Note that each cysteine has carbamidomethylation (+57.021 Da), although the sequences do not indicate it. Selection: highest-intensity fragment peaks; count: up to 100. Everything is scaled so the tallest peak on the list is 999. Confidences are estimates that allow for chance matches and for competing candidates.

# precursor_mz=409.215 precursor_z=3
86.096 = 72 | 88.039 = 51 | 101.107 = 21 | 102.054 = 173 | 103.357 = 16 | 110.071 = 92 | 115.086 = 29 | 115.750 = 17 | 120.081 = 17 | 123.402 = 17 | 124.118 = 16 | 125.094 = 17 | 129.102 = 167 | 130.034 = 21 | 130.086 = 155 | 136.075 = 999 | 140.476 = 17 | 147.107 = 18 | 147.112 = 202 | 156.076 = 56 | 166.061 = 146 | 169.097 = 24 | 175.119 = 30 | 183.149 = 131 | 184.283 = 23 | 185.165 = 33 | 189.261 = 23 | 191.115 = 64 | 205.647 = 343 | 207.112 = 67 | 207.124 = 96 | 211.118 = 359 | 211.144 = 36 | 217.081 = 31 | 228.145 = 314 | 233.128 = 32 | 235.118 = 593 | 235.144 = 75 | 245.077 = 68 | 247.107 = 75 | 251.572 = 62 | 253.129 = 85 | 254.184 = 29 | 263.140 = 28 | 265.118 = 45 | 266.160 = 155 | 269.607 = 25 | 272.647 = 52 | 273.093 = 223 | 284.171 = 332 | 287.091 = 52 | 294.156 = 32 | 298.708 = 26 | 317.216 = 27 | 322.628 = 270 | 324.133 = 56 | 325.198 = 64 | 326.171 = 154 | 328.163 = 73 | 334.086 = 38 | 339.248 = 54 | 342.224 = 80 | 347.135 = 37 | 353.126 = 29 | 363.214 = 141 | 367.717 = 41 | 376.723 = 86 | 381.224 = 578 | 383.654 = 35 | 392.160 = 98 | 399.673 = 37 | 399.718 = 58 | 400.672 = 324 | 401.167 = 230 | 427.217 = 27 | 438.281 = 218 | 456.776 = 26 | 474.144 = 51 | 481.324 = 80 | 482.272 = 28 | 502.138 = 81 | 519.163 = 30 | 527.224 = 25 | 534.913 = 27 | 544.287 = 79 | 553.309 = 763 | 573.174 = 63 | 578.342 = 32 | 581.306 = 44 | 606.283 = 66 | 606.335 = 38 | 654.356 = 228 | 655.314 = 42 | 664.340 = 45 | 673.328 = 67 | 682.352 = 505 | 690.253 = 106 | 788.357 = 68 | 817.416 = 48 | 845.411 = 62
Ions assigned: 147.112: y1; 284.171: y2; 381.224: y3; 191.115: y3++; 544.287: y4; 272.647: y4++; 673.328: y5; 788.357: y6; 228.145: b2; 325.198: b3; 438.281: b4; 553.309: b5; 682.352: b6; 845.411: b7; 129.102: y1-H2O; 130.086: y1-NH3; 266.160: y2-H2O; 363.214: y3-H2O; 655.314: y5-H2O; 328.163: y5-H2O++; 211.118: b2-NH3; 664.340: b6-H2O; 654.356: a6; 817.416: a7; 183.149: internal PI-CO; 207.124: internal PH-CO; 211.144: internal PI; 217.081: internal DE-CO; 235.118: internal PH; 245.077: internal DE; 326.171: internal PID; 482.272: internal RPID; 527.224: internal EYPH; 86.096: L/I immonium; 88.039: D immonium; 101.107: K immonium; 102.054: E immonium; 110.071: H immonium; 136.075: Y immonium
Candidate: ARPIDEYPHK
Probability: 99%
Could also be: none found
Molecular formula: C55H84N16O16
Intensity explained: 65%
Bond coverage: 8 of 9
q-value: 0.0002
Source protein: Urocanate hydratase (hutU, A0A2A6EE48)
Position in protein: 89-98
Protein's organism: Prevotella intermedia
Neutral mass: 1224.623 Da
Cleavage: one end was not made by the enzyme

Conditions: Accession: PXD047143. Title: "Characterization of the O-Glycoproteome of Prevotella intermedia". Sample organism: Prevotella intermedia ATCC 25611 = DSM 20706. The sample: strain: ATCC 25611. Proteolysis: trypsin. Spectrometer: Orbitrap Fusion Lumos.